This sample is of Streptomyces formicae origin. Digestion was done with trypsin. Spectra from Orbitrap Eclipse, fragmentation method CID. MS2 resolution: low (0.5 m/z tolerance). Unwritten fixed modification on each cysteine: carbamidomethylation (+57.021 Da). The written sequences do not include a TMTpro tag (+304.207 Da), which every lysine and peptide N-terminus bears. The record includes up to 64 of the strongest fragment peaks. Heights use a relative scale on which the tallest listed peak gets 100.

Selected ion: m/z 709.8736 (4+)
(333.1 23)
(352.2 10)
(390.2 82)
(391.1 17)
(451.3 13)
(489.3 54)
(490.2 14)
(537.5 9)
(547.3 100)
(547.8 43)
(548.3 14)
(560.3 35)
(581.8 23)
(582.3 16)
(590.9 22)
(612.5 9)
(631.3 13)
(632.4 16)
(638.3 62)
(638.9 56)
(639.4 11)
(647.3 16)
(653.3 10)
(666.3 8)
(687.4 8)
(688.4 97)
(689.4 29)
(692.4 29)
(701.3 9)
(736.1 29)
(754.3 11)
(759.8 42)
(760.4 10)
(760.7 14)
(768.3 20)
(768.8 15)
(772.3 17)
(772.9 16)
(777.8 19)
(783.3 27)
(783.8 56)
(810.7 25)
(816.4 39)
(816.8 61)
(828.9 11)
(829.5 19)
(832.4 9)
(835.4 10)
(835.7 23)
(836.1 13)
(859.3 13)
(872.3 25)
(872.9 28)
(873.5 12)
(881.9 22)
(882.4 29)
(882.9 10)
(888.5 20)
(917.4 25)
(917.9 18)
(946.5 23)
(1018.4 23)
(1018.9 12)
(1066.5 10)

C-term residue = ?
R (arginine).

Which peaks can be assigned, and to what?
  333.1 y3 +ASR
  390.2 y4 +G
  489.3 y5 +V
  560.3 y6 +A
  631.3 y7 +A
  688.4 y8 +G
  888.5 y10 +SL
  772.3 y16(2+)
  828.9 y17(2+) +I
  872.3 y18(2+) +S
  632.4 b4
  832.4 b6 +AE
  946.5 b7 +N
  881.9 b14(2+)
  917.4 b15(2+) +A
  1018.4 b17(2+) +DS
  816.4 b13-18(2+)
  547.3 a3
  391.1 y4 iso1
  490.2 y5 iso1
  689.4 y8 iso1

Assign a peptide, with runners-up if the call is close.
GVNGAENFSIIENLADSLGAAVGASR
Match probability: 0.99

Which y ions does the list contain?
y3, y4, y5, y6, y7, y8, y10, y16, y17 and y18.

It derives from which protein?
Electron transfer flavoprotein, alpha subunit (KY5_0896c, A0A291Q368), residues 209 to 234.